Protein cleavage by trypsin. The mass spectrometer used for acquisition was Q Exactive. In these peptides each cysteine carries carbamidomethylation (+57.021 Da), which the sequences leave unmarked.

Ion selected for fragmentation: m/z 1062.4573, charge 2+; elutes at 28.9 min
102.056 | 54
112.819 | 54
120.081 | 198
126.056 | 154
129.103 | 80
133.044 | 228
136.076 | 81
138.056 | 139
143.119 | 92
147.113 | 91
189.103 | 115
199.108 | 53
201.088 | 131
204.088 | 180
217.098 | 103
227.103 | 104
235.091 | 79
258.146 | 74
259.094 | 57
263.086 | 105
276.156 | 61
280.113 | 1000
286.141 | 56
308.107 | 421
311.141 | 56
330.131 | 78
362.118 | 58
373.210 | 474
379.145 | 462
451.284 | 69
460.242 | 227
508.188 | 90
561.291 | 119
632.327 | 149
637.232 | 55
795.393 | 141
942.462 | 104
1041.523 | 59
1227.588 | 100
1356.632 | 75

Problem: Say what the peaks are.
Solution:
147.113 → y1
276.156 → y2
373.210 → y3
460.242 → y4
561.291 → y5
632.327 → y6
795.393 → y7
942.462 → y8
1041.523 → y9
1227.588 → y11
1356.632 → y12
308.107 → b2
379.145 → b3
508.188 → b4
637.232 → b5
129.103 → y1-H2O
258.146 → y2-H2O
133.044 → a1
280.113 → a2
199.108 → int PE-CO
201.088 → int AE
227.103 → int PE
259.094 → int EE
286.141 → int GEV
311.141 → int FY
330.131 → int AEE
102.056 → immonium E
120.081 → immonium F
136.076 → immonium Y

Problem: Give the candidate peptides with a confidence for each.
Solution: CFAEEMEGEVFYATSPEK
Probability correct: 99%

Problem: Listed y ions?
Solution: y1, y2, y3, y4, y5, y6, y7, y8, y9, y11 and y12.

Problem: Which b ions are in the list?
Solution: b2, b3, b4 and b5.

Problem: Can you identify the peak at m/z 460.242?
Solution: m/z 460.242 represents y4, namely the last 4 residues (SPEK), charge 1+.